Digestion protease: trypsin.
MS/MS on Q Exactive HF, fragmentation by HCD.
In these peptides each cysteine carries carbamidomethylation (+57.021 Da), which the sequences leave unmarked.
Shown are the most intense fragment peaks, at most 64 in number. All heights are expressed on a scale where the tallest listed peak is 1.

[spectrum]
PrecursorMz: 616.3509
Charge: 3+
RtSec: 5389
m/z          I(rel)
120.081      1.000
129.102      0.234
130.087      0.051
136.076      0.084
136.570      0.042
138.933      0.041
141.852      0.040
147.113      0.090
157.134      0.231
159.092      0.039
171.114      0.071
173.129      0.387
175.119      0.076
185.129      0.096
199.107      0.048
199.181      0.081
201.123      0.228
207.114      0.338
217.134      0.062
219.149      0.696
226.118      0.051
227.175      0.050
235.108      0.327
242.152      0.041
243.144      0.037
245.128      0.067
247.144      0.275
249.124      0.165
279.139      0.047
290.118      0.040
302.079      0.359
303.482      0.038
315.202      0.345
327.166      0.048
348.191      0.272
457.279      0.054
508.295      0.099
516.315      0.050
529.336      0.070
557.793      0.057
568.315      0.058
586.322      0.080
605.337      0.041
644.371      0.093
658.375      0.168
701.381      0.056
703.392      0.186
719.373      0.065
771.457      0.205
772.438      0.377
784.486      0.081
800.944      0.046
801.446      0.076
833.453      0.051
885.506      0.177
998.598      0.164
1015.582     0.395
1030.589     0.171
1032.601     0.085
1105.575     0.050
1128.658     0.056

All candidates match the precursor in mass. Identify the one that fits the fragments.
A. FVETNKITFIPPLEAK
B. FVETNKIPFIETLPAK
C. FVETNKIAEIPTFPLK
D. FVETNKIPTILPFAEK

The answer is FVETNKIPFIETLPAK, option B. How many b and y ions match? 7 for A, 11 for B, 7 for C and 7 for D.

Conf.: 99%
Matched peaks: 120.08 -> imm F, 219.15 -> a2, 1015.58 -> y9, 315.20 -> y3, 247.14 -> b2, 348.19 -> a3, 129.10 -> y1-H2O, 201.12 -> y2-NH3, 771.46 -> y7, 658.38 -> y6, 508.30 -> y9 2+, 147.11 -> y1, 586.32 -> b10-H2O 2+, 801.45 -> y14 2+ isotope, 529.34 -> y5, 245.13 -> int. PF, 719.37 -> b6, 217.13 -> int. PF-CO, 1128.66 -> y10, 701.38 -> b12-H2O 2+, 457.28 -> int. TNKI, 130.09 -> y1-NH3, 800.94 -> y14 2+, 243.14 -> int. NK